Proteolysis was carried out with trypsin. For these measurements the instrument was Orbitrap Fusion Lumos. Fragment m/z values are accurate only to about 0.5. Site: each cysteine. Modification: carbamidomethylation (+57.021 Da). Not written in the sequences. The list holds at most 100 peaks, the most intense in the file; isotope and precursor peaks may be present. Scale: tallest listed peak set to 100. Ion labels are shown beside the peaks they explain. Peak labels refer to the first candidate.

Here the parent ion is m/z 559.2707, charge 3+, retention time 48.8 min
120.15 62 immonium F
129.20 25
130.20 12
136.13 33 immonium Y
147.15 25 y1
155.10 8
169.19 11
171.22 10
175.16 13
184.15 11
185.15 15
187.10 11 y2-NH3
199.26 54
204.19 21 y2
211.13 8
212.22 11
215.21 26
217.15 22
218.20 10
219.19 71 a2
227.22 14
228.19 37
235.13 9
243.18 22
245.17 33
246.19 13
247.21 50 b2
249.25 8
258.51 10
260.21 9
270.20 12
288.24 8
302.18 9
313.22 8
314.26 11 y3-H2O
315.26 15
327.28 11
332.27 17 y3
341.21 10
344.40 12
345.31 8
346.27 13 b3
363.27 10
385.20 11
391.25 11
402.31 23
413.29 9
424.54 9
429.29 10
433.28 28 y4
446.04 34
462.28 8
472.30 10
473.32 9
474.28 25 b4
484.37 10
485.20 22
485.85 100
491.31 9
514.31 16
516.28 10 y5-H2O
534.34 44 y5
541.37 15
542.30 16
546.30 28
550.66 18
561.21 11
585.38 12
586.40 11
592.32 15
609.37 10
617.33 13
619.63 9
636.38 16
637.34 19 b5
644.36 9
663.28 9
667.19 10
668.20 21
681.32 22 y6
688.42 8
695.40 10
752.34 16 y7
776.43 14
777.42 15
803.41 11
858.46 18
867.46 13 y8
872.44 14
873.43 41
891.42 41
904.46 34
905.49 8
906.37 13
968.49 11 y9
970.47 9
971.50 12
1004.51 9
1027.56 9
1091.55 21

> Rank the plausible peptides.
FVVQYATDAM[Oxidation]TTQGK
Match confidence: 99%

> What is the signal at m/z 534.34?
The signal at m/z 534.34 is annotated y5: the last 5 residues (TTQGK), charge 1+.

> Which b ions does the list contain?
b2, b3, b4 and b5.

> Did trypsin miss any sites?
None present.